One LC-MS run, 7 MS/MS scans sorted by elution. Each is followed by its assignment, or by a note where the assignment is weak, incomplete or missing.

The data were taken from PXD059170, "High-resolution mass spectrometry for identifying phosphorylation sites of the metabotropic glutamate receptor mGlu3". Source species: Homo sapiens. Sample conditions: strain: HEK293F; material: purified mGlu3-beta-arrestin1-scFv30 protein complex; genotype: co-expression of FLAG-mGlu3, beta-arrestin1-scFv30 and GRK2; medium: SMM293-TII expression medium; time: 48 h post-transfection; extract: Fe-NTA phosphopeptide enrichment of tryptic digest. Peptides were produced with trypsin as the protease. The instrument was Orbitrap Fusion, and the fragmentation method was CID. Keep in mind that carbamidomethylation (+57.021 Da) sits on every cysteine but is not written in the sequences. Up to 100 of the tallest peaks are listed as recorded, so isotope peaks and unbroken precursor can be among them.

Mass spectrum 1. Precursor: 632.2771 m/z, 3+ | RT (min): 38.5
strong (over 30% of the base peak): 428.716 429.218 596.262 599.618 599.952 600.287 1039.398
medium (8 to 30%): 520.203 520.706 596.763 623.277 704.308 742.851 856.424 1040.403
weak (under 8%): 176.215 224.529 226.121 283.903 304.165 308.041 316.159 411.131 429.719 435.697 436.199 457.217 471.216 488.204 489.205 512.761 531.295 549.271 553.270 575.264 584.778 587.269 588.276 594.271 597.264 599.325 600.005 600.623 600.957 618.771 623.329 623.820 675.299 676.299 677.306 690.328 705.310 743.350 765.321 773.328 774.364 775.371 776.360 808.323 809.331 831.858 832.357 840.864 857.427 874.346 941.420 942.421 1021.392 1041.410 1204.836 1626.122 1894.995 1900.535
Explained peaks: 304.17 is y(2) | 316.16 is y(5)++ | 856.42 is y(7) | 428.72 is y(7)++ | 512.76 is y(9)++ | 596.26 is y(10)++ | 742.85 is y(13)++ | 411.13 is b(3) | 704.31 is b(6) | 1039.40 is b(9) | 773.33 is b(7)-H3PO4 | 941.42 is b(9)-H3PO4 | 1021.39 is b(9)-H2O | 599.62 is precursor-H3PO4+++ | 226.12 is internal PQ | 553.27 is internal PQPTE | 429.22 is y(7)++ isotope | 429.72 is y(7)++ 2nd isotope | 596.76 is y(10)++ isotope | 597.26 is y(10)++ 2nd isotope | 599.95 is precursor-H3PO4+++ isotope | 600.29 is precursor-H3PO4+++ 2nd isotope | 600.62 is precursor-H3PO4+++ 3rd isotope | 705.31 is b(6) isotope | 743.35 is y(13)++ isotope | 857.43 is y(7) isotope | 942.42 is b(9)-H3PO4 isotope | 1040.40 is b(9) isotope | 1041.41 is b(9) 2nd isotope
Call: T[Phospho]QTPPVS[Phospho]PAPQPTEER [55%]; else TQT[Phospho]PPVS[Phospho]PAPQPTEER [35%]

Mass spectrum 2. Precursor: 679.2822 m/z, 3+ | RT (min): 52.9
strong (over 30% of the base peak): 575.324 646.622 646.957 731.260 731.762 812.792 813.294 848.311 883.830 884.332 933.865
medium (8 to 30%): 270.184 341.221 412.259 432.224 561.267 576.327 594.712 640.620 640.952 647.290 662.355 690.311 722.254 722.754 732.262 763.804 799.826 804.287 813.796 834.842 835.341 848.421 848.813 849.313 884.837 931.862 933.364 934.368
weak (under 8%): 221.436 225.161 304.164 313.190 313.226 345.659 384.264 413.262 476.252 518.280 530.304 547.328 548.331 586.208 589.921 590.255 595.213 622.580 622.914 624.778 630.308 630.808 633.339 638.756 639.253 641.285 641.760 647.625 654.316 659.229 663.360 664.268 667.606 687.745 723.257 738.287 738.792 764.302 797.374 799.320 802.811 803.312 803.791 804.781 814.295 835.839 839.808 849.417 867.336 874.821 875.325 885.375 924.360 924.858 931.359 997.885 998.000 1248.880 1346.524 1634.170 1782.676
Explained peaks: 304.16 is y(2) | 432.22 is y(3) | 561.27 is y(4) | 690.31 is y(5) | 345.66 is y(5)++ | 594.71 is y(9)++ | 659.23 is y(10)++ | 687.75 is y(11)++ | 731.26 is y(12)++ | 812.79 is y(13)++ | 848.31 is y(14)++ | 883.83 is y(15)++ | 933.36 is y(16)++ | 622.58 is y(16)+++ | 270.18 is b(3) | 341.22 is b(4) | 412.26 is b(5) | 575.32 is b(6) | 662.36 is b(7) | 848.42 is b(9) | 1346.52 is b(13) | 638.76 is y(11)-H3PO4++ | 722.25 is y(12)-H2O++ | 763.80 is y(13)-H3PO4++ | 803.79 is y(13)-H2O++ | 804.29 is y(13)-NH3++ | 799.32 is y(14)-H3PO4++ | 834.84 is y(15)-H3PO4++ | 874.82 is y(15)-H2O++ | 924.36 is y(16)-H2O++ | 313.23 is a(4) | 384.26 is a(5) | 547.33 is a(6) | 646.62 is precursor-H3PO4+++ | 413.26 is b(5) isotope | 548.33 is a(6) isotope | 576.33 is b(6) isotope | 595.21 is y(9)++ isotope | 622.91 is y(16)+++ isotope | 639.25 is y(11)-H3PO4++ isotope | 646.96 is precursor-H3PO4+++ isotope | 647.29 is precursor-H3PO4+++ 2nd isotope | 647.63 is precursor-H3PO4+++ 3rd isotope | 663.36 is b(7) isotope | 722.75 is y(12)-H2O++ isotope | 723.26 is y(12)-H2O++ 2nd isotope | 731.76 is y(12)++ isotope | 732.26 is y(12)++ 2nd isotope | 764.30 is y(13)-H3PO4++ isotope | 813.29 is y(13)++ isotope | 813.80 is y(13)++ 2nd isotope | 814.30 is y(13)++ 3rd isotope | 835.34 is y(15)-H3PO4++ isotope | 835.84 is y(15)-H3PO4++ 2nd isotope | 848.81 is y(14)++ isotope | 849.31 is y(14)++ 2nd isotope | 849.42 is b(9) isotope | 875.33 is y(15)-H2O++ isotope | 884.33 is y(15)++ isotope | 884.84 is y(15)++ 2nd isotope | 924.86 is y(16)-H2O++ isotope | 933.87 is y(16)++ isotope | 934.37 is y(16)++ 2nd isotope
Call: GLVAAYSGESDS[Phospho]EEEQER [65%]; else GLVAAYSGES[Phospho]DSEEEQER [35%]

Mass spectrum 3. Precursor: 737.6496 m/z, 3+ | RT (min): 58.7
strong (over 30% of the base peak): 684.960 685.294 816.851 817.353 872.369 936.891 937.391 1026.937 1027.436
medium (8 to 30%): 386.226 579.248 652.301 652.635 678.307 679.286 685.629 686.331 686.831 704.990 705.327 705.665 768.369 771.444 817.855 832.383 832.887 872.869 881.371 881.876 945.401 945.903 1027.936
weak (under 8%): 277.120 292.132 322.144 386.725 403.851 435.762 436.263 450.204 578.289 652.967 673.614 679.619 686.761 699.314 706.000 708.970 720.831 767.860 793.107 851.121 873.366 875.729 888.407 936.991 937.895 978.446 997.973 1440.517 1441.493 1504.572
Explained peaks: 771.44 is y(6) | 386.23 is y(6)++ | 435.76 is y(7)++ | 816.85 is y(13)++ | 881.37 is y(14)++ | 945.40 is y(15)++ | 1026.94 is y(16)++ | 684.96 is y(16)+++ | 322.14 is b(3) | 450.20 is b(4) | 579.25 is b(5) | 686.33 is y(12)-H3PO4++ | 767.86 is y(13)-H3PO4++ | 832.38 is y(14)-H3PO4++ | 872.37 is y(14)-H2O++ | 936.89 is y(15)-NH3++ | 704.99 is precursor-H3PO4+++ | 292.13 is internal YQ | 386.73 is y(6)++ isotope | 436.26 is y(7)++ isotope | 685.29 is y(16)+++ isotope | 685.63 is y(16)+++ 2nd isotope | 686.83 is y(12)-H3PO4++ isotope | 705.33 is precursor-H3PO4+++ isotope | 705.67 is precursor-H3PO4+++ 2nd isotope | 706.00 is precursor-H3PO4+++ 3rd isotope | 817.35 is y(13)++ isotope | 817.86 is y(13)++ 2nd isotope | 832.89 is y(14)-H3PO4++ isotope | 872.87 is y(14)-H2O++ isotope | 873.37 is y(14)-H2O++ 2nd isotope | 881.88 is y(14)++ isotope | 937.39 is y(15)-NH3++ isotope | 937.90 is y(15)-NH3++ 2nd isotope | 945.90 is y(15)++ isotope | 1027.44 is y(16)++ isotope | 1027.94 is y(16)++ 2nd isotope
Call: SAYQEYDS[Phospho]DSDVPEELKR [45%]; else SAYQEYDSDS[Phospho]DVPEELKR [45%]

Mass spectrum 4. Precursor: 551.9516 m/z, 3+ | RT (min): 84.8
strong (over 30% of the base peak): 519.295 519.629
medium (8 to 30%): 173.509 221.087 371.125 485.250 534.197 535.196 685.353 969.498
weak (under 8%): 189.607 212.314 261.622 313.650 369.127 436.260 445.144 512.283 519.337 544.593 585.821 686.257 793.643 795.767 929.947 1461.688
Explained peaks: 969.50 is y(9) | 485.25 is y(9)++ | 685.35 is b(6) | 436.26 is y(9)-H3PO4++ | 519.30 is precursor-H3PO4+++ | 519.63 is precursor-H3PO4+++ isotope
Call: LEQQSVPAAVFGS[Phospho]LK [60%]

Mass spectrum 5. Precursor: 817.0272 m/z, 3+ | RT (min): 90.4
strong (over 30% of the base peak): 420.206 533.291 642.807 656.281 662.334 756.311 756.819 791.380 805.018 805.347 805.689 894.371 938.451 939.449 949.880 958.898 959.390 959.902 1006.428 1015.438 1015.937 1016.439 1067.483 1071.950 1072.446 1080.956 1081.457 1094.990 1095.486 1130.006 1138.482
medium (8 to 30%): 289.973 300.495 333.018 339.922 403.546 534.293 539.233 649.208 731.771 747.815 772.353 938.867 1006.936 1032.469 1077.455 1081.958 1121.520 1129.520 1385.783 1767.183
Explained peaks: 420.21 is y(3) | 533.29 is y(4) | 662.33 is y(5) | 791.38 is y(6) | 938.45 is y(7) | 1067.48 is y(8) | 1094.99 is y(18)++ | 656.28 is b(11)++ | 756.31 is b(13)++ | 894.37 is b(15)++ | 958.90 is b(16)++ | 1015.44 is b(17)++ | 1080.96 is b(18)++ | 1077.46 is b(9)-H2O | 539.23 is b(9)-H2O++ | 642.81 is b(12)-H3PO4++ | 949.88 is b(16)-H2O++ | 1006.43 is b(17)-H2O++ | 1071.95 is b(18)-H2O++ | 534.29 is y(4) isotope | 756.82 is b(13)++ isotope | 939.45 is y(7) isotope | 1006.94 is b(17)-H2O++ isotope | 1015.94 is b(17)++ isotope | 1016.44 is b(17)++ 2nd isotope | 1072.45 is b(18)-H2O++ isotope | 1081.46 is b(18)++ isotope | 1081.96 is b(18)++ 2nd isotope | 1095.49 is y(18)++ isotope
Call: EMDTART[Phospho]PLSEAEFEEIMNR [40%]; else EMDTARTPLS[Phospho]EAEFEEIMNR [40%]; else EMDT[Phospho]ARTPLSEAEFEEIMNR [10%]

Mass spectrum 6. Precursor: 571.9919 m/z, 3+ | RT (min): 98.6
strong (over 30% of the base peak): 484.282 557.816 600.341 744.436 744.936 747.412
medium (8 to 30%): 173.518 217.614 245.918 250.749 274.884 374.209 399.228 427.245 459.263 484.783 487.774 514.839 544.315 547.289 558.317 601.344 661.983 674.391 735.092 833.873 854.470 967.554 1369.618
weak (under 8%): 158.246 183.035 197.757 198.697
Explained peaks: 600.34 is y(5) | 747.41 is y(6) | 374.21 is y(6)++ | 459.26 is y(8)++ | 487.77 is y(9)++ | 544.32 is y(10)++ | 854.47 is b(9) | 967.55 is b(10) | 601.34 is y(5) isotope
Call: IEGDLVLGGLFPINEK [90%]

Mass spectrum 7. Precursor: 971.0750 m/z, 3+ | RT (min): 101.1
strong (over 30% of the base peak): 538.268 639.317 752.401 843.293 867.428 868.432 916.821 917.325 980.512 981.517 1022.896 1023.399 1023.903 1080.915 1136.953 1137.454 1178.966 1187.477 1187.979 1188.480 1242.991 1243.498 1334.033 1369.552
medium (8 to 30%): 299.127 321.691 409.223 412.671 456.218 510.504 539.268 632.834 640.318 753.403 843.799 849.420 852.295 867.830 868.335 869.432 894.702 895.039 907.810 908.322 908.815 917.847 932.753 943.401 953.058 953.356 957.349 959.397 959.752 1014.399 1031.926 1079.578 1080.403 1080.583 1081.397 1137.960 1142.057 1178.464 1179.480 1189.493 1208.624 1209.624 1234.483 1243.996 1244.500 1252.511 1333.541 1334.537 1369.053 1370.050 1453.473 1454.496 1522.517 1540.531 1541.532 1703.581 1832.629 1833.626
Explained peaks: 409.22 is y(3) | 538.27 is y(4) | 639.32 is y(5) | 752.40 is y(6) | 867.43 is y(7) | 980.51 is y(8) | 1079.58 is y(9) | 1208.62 is y(10) | 1453.47 is b(12) | 1540.53 is b(13) | 1703.58 is b(14) | 1832.63 is b(15) | 849.42 is y(7)-H2O | 1522.52 is b(13)-H2O | 539.27 is y(4) isotope | 640.32 is y(5) isotope | 753.40 is y(6) isotope | 868.43 is y(7) isotope | 869.43 is y(7) 2nd isotope | 981.52 is y(8) isotope | 1080.58 is y(9) isotope | 1209.62 is y(10) isotope | 1541.53 is b(13) isotope | 1833.63 is b(15) isotope
Call: NPPPQDYES[Phospho]DDDSYEVLDLTEYAR [30%]; else NPPPQDY[Phospho]ESDDDSYEVLDLTEYAR [25%]; else NPPPQDYESDDDS[Phospho]YEVLDLTEYAR [25%]; else NPPPQDYESDDDSY[Phospho]EVLDLTEYAR [5%]